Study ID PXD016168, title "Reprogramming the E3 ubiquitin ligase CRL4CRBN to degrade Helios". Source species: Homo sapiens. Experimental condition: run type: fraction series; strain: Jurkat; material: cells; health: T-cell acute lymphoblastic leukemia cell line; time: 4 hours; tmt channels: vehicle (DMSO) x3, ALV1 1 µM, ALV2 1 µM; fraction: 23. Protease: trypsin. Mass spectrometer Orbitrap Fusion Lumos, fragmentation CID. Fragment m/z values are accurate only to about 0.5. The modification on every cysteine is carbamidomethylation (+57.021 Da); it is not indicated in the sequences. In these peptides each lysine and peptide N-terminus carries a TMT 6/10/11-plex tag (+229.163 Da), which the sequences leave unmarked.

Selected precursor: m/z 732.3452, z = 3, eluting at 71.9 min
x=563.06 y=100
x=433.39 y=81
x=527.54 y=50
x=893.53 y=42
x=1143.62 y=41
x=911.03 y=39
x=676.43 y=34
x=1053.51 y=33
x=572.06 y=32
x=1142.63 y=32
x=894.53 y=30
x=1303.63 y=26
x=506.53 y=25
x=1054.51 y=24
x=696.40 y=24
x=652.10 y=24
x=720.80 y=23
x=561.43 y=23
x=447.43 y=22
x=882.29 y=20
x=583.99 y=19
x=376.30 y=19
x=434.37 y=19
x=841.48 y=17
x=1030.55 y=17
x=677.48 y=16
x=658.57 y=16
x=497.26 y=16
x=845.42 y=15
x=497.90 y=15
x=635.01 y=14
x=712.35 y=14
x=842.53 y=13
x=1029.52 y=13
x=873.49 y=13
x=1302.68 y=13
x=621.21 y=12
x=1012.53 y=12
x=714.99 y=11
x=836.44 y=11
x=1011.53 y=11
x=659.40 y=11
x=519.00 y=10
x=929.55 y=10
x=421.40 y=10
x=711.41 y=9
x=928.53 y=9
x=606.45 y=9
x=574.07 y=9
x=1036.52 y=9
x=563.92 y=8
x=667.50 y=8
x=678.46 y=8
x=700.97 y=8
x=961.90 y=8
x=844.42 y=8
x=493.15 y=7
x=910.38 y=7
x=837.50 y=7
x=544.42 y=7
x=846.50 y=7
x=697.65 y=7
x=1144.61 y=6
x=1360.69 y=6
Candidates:
1. SYTMESTLCGCDQGK, secure
PTMs: only the fixed ones
Monoisotopic mass: 2194.0110 Da
Matched intensity: 61%
Residues the ladder does not order: S1-M4
Fragment annotation: {"376.30": "y1", "421.40": "b5^2", "433.39": "y2", "434.37": "y2 iso1", "447.43": "y6^2", "506.53": "b7-H2O^2", "527.54": "y7^2", "544.42": "y3-NH3", "561.43": "y3", "563.06": "b8-H2O^2", "572.06": "b8^2", "583.99": "y8^2", "652.10": "b9^2", "676.43": "y4", "677.48": "y4 iso1", "712.35": "b4", "836.44": "y5", "837.50": "y5 iso1", "841.48": "b5", "893.53": "y6", "894.53": "y6 iso1", "928.53": "b6", "1011.53": "b7-H2O", "1029.52": "b7", "1036.52": "y7-NH3", "1053.51": "y7", "1054.51": "y7 iso1", "1142.63": "b8", "1302.68": "b9"}